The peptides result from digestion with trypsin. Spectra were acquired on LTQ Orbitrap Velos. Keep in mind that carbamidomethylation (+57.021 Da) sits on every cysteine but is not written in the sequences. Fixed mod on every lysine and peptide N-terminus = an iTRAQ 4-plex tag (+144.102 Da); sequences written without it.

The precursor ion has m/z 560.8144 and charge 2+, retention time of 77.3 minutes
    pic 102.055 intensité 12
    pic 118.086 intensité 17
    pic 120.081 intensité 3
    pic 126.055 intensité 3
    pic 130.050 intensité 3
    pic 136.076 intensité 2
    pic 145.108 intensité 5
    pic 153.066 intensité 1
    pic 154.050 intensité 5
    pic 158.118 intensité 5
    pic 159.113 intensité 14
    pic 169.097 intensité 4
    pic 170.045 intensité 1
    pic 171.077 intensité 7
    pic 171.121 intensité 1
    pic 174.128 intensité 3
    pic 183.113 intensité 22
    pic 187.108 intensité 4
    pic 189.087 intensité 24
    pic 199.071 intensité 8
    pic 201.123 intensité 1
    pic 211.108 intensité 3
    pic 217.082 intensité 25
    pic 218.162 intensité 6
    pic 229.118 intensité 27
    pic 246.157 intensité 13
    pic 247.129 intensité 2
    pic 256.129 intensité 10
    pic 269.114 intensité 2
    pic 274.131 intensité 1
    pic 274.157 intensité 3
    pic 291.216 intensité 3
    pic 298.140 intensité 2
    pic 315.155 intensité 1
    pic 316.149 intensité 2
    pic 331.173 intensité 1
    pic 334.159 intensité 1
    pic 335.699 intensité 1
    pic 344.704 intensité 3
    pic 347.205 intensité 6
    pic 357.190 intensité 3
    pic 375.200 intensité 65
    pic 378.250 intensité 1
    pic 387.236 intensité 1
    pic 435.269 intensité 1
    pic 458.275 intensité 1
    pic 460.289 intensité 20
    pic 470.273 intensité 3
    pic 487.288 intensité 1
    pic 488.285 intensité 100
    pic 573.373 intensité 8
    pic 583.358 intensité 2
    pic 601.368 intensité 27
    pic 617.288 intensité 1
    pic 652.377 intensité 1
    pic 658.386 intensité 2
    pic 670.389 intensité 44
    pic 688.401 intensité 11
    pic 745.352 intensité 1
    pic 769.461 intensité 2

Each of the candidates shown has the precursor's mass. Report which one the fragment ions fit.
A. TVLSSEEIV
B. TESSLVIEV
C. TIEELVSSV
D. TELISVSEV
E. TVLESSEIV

D fits best.

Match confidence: 99%
Peak annotations: [(102.055, "imm. E"), (118.086, "y1"), (145.108, "whole tag"), (159.113, "int. SV-CO"), (169.097, "int. SV-H2O"), (183.113, "int. IS-H2O"), (187.108, "int. SV"), (189.087, "int. SE-CO"), (199.071, "int. SE-H2O"), (201.123, "int. IS"), (217.082, "int. SE"), (218.162, "a1"), (229.118, "y2-H2O"), (246.157, "b1"), (247.129, "y2"), (316.149, "y3-H2O"), (334.159, "y3"), (347.205, "a2"), (357.190, "b2-H2O"), (375.200, "b2"), (460.289, "a3"), (470.273, "b3-H2O"), (488.285, "b3"), (573.373, "a4"), (583.358, "b4-H2O"), (601.368, "b4"), (670.389, "b5-H2O"), (688.401, "b5"), (769.461, "b6-H2O")]